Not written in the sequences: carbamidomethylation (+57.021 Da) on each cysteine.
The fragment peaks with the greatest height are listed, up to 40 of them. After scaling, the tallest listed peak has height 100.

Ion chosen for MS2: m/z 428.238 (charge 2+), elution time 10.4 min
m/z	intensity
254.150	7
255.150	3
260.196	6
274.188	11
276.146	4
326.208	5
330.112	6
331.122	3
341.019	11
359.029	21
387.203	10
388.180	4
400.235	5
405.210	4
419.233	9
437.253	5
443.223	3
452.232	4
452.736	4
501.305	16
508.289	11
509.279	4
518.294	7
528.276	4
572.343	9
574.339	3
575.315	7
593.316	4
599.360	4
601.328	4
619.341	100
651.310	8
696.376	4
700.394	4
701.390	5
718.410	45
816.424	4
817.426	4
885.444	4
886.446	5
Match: HVTLTER (98%)
Modifications: none; Molecular formula: C36H62N12O12; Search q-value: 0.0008; Measured neutral mass: 854.461 Da; Residues whose order the peaks leave open: T5-R7
Peak identities:
405.210	y3
518.294	y4
619.341	y5
718.410	y6
387.203	y3-H2O
388.180	y3-NH3
601.328	y5-H2O
700.394	y6-H2O
701.390	y6-NH3
419.233	precursor-H2O^2

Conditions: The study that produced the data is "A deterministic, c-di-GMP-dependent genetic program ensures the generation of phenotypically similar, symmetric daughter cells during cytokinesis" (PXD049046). The sample is from Myxococcus xanthus. Sample conditions: material: cells; treatment: biotin 100 µM and cephalexin 35 µg/ml; time: 4 h; medium: 1% CTT liquid medium; extract: streptavidin enrichment of biotinylated proteins, on-bead tryptic digest. Proteolysis was carried out with trypsin. Instrument and fragmentation method: Orbitrap Exploris 480, HCD.